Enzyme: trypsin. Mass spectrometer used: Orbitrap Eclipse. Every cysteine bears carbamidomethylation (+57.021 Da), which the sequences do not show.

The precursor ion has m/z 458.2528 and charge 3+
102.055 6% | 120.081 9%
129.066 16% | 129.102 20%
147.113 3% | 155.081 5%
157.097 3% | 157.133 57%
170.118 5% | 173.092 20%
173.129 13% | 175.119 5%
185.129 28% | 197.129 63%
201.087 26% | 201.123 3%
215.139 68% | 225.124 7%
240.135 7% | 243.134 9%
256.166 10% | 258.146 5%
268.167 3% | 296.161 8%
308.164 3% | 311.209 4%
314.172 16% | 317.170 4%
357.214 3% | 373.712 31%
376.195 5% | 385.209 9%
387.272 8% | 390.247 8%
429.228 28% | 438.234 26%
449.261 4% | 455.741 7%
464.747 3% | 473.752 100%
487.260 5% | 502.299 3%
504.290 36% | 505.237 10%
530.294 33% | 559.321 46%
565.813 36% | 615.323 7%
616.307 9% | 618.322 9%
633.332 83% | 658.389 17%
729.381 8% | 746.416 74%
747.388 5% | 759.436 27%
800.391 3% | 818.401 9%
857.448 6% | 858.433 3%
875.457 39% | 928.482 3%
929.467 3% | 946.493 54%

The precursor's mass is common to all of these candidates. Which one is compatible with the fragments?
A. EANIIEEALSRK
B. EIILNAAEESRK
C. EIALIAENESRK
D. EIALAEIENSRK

EIALAEIENSRK, labeled D.

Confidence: near certain
Labelled peaks:
| m/z | ion |
|---|---|
| 102.055 | a1 |
| 129.102 | y1-18 |
| 147.113 | y1 |
| 157.133 | int. IA-28 |
| 173.092 | int. AE-28 |
| 185.129 | int. IA |
| 201.087 | int. AE |
| 215.139 | a2 |
| 225.124 | b2-18 |
| 243.134 | b2 |
| 256.166 | int. ALA |
| 296.161 | b3-18 |
| 308.164 | y5-18(2+) |
| 314.172 | b3 |
| 317.170 | y5(2+) |
| 373.712 | y6(2+) |
| 385.209 | int. ALAE |
| 390.247 | y3 |
| 429.228 | y7-18(2+) |
| 438.234 | y7(2+) |
| 464.747 | y8-18(2+) |
| 473.752 | y8(2+) |
| 487.260 | y4-17 |
| 504.290 | y4 |
| 530.294 | y9(2+) |
| 565.813 | y10(2+) |
| 615.323 | y5-18 |
| 616.307 | y5-17 |
| 633.332 | y5 |
| 746.416 | y6 |
| 857.448 | y7-18 |
| 858.433 | y7-17 |
| 875.457 | y7 |
| 928.482 | y8-18 |
| 929.467 | y8-17 |
| 946.493 | y8 |
Probably mixed in: GVTVGDVIR, charge 2, m/z 458.27; its peaks: b2 157.097, y1 175.119, b3 258.146, b4 357.214, y3 387.272, y4 502.299, y5 559.321, y6 658.389, y7 759.436